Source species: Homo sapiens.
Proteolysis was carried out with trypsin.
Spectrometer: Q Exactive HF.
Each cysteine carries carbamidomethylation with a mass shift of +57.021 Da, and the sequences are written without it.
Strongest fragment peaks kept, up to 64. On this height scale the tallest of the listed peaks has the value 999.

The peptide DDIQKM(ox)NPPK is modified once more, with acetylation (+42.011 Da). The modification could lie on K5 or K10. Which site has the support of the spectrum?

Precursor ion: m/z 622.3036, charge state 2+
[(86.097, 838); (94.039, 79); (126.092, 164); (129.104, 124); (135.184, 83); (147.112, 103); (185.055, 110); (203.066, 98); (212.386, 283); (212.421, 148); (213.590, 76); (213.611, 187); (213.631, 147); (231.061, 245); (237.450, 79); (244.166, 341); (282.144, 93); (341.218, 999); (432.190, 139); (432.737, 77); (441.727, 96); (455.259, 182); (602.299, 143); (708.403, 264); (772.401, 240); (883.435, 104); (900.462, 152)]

y2 at 244.166, y3 at 341.218 and y4 at 455.259 can be matched with the modification on K5, but not with it on K10. Assigned site K5: DDIQK(ac)M(ox)NPPK.

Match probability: 99%
Matched peaks: 147.112 is y1, 244.166 is y2, 341.218 is y3, 455.259 is y4, 602.299 is y5, 772.401 is y6, 900.462 is y7, 231.061 is b2, 129.104 is y1-H2O, 708.403 is y6-CH4SO, 883.435 is y7-NH3, 203.066 is a2, 432.190 is int K(ac)M(ox)N, 86.097 is imm(L/I), 126.092 is imm(K(ac)-NH3)